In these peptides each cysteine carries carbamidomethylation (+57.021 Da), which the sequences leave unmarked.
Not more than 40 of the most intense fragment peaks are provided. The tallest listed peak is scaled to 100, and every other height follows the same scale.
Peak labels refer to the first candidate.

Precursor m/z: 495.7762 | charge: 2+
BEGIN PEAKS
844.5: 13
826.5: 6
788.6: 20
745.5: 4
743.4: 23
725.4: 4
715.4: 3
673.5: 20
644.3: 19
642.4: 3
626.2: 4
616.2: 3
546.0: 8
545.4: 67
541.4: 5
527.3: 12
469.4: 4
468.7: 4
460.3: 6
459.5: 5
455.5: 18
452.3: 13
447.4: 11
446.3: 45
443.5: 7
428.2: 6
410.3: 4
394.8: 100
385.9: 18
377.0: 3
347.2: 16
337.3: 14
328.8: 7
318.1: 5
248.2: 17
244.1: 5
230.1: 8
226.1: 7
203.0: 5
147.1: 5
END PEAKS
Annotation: 147.1 y1, 203.0 b2, 230.1 y2-H2O, 248.2 y2, 318.1 b3, 337.3 y6 2+, 347.2 y3, 385.9 y7-H2O 2+, 394.8 y7 2+, 446.3 y4, 447.4 y4 isotope, 452.3 y8 2+, 527.3 b5-H2O or y5-H2O, 545.4 y5, 626.2 b6-H2O, 644.3 b6, 673.5 y6, 715.4 a7, 725.4 b7-H2O, 743.4 b7, 788.6 y7, 826.5 b8-H2O, 844.5 b8
Rank 1: SDDKVVVTK
Reliability: high, 99%
Modifications: none; Calculated monoisotopic mass: 989.5393 Da; Precursor error: -1.5 ppm; Explained intensity: 82%; Measured neutral mass: 989.538 Da; Stretches of unproven order: none

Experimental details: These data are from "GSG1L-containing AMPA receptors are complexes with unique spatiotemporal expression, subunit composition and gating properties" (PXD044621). This one is from Rattus norvegicus. Affinity purification from solubilized rat brain membranes; SDS-PAGE, silver stain, lanes cut in two, in-gel trypsin digestion; nano-LC C18 reversed phase, Orbitrap Elite, positive ESI, CID top-10 data-dependent acquisition. Experimental condition: material: brain membranes; extract: affinity purified protein complexes, in-gel tryptic digest. The peptides result from digestion with trypsin. MS instrument: LTQ Orbitrap Elite. Fragment masses are of low resolution, good to about 0.5 m/z.